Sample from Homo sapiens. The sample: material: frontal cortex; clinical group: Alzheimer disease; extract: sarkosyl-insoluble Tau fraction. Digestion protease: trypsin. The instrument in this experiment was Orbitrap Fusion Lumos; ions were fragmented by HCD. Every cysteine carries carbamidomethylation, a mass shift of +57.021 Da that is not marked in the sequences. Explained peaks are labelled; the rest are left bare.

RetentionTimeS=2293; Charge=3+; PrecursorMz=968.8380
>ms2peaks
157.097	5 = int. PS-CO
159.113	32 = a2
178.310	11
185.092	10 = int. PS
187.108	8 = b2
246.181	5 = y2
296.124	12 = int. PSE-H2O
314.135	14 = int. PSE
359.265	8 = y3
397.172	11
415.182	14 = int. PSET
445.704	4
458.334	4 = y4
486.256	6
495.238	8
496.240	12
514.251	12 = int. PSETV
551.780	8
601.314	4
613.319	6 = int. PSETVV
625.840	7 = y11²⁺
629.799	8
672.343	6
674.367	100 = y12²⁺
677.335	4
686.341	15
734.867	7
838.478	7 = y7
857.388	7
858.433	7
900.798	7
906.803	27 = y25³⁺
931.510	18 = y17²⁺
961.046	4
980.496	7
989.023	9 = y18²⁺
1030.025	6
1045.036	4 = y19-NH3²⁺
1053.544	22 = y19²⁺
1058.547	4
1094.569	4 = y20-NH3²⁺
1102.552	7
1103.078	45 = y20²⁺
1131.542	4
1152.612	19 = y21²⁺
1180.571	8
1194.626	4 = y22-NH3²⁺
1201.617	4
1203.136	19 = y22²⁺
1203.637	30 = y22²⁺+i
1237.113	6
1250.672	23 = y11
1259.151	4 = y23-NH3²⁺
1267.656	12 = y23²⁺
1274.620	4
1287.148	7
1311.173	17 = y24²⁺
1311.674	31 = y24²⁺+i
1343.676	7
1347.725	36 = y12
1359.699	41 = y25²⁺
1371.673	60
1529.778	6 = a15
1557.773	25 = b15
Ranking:
* SVPSETVVEDSRTGLPPVTDENHVIVK, high
Modifications: none | Calculated monoisotopic mass: 2903.4876 Da | Precursor error: +1.6 ppm | Bond coverage: 15 of 26 | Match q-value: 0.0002 | Protein: Microtubule-associated protein 2 (MAP2, P11137) | Species: Homo sapiens | Neutral mass: 2903.492 Da | Order not fixed by the main ion series: S1-V2, S11-L15, P17-D20, E21-H23, V26-K27